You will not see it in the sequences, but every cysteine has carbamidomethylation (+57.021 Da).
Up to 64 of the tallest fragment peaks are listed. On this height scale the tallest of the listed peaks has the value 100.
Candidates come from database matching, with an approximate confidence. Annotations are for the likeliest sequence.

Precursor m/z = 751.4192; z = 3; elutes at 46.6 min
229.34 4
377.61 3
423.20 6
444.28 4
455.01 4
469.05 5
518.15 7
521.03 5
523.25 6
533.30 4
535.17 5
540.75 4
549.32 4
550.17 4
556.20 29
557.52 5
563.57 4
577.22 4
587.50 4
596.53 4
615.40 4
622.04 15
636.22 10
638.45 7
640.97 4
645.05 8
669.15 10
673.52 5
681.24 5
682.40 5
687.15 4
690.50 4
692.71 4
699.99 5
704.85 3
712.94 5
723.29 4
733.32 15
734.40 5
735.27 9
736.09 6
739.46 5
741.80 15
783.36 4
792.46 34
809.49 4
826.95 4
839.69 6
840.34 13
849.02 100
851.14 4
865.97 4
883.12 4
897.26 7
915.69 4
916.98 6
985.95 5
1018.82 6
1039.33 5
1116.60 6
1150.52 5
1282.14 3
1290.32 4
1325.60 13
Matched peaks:
556.20: y5+
669.15: y6+
792.46: b15++
849.02: b16++
622.04: y17+++ or b12++
Rank 1: ATTDRANQIGTLLDILPGQVR
Probability correct: 90%
Elemental formula: C96H166N30O32
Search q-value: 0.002
Observed mass: 2251.236 Da
Order not fixed by the main ion series: A1-I15, P17-R21

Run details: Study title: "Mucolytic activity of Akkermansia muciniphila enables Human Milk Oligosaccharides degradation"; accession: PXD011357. Sampled organism(s): Akkermansia muciniphila ATCC BAA-835. The sample: strain: Muc T (ATCC BAA-835); material: cells; genotype: wild type; medium: basal medium with 0.5% purified mucin; time: 15 h. Digestion enzyme: trypsin. Acquired on LTQ Orbitrap with CID. MS2 resolution: low (0.5 m/z tolerance).